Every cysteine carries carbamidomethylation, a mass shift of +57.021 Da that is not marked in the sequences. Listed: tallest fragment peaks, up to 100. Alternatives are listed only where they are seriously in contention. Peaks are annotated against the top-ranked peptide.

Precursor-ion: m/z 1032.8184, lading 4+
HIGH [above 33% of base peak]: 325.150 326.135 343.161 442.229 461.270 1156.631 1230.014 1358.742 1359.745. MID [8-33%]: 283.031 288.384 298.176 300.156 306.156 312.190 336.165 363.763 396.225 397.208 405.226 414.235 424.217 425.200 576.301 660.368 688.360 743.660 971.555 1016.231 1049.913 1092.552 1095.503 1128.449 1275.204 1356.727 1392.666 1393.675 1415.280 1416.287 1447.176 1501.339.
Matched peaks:
y5	461.27
y6 +D	576.30
y22^2	1156.63
y26^2	1358.74
y27^2 +L	1415.28
b3 +QVD	343.16
b4 +V	442.23
b3-H2O	325.15
b3-NH3	326.14
b4-H2O	424.22
b4-NH3	425.20
a4	414.24
VPT internal	298.18
PAH internal	306.16
PTL internal	312.19
PAHV internal	405.23
First choice: QVDVPTLTGAFGILPAHVPTLQVLRPGVVTVFNDDGSAVK
Reliability: tentative
Alternative assignments: none close

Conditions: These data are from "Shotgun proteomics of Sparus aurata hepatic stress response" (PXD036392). Species: Sparus aurata. Protease used: trypsin. Acquired on Q Exactive.